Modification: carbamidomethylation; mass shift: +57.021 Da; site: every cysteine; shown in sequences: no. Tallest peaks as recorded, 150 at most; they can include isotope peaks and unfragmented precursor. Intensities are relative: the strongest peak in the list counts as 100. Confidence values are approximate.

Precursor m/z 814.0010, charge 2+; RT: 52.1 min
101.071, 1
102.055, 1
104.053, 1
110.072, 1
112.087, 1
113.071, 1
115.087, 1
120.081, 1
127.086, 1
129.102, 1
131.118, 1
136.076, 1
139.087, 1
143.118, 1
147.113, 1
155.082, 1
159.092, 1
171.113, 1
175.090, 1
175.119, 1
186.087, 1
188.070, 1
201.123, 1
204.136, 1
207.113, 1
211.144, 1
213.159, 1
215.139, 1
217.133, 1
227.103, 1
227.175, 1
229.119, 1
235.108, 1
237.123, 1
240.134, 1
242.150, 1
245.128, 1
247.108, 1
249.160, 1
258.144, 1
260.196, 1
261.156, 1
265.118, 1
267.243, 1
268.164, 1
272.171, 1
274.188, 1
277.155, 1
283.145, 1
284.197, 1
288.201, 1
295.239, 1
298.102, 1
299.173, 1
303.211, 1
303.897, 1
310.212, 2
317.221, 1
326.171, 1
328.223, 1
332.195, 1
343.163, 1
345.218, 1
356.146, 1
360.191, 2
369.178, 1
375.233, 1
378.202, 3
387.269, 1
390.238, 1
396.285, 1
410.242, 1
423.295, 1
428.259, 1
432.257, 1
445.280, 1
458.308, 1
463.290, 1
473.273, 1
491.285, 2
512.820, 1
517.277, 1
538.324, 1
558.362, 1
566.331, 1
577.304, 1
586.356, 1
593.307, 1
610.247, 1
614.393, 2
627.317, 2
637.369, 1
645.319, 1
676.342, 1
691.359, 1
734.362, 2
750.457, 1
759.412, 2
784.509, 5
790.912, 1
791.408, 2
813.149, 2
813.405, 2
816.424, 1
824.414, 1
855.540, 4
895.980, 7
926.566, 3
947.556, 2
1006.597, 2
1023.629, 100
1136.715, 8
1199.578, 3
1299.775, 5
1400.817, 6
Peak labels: 175.12 y1 +R; 274.19 y2 +V; 387.27 y3 +I; 458.31 y4 +A; 614.39 y6 +GV; 784.51 y8 +GL; 855.54 y9 +A; 1023.63 y11 +PA; 1136.72 y12 +L; 1299.78 y13 +Y; 1400.82 y14 +T; 227.18 b2 +IL; 328.22 b3 +T; 491.29 b4 +Y; 1006.60 y11-NH3; 310.21 b3-H2O; 473.27 b4-H2O; 586.36 b5-H2O; 463.29 a4; 143.12 GL-CO internal; 171.11 GL internal; 211.14 LP internal; 213.16 IV internal; 215.14 LT internal; 237.12 TY-CO internal; 240.13 PAA internal; 242.15 AGL internal; 247.11 TY-H2O internal; 249.16 YL-CO internal; 265.12 TY internal; 277.16 YL internal; 284.20 VAI internal; 299.17 AGLG internal; 360.19 LTY-H2O internal; 378.20 LTY internal; 410.24 PAAGL internal; 112.09 imm(R-NH3); 136.08 imm(Y)
Call: ILTYLPAAGLGVAIVR 99%
Modified residues: none; Error: +0.4 ppm; Matched intensity: 76%; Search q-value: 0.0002

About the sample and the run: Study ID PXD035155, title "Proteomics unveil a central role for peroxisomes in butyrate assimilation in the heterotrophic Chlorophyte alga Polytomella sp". The origin of the sample is Polytomella sp. SAG 198.80. The sample: strain: SAG 198.80; material: cells; medium: HAP medium with acetate (1 gC/L); time: exponential growth phase. Digestion of the proteins employed trypsin. Spectrometer: Q Exactive HF.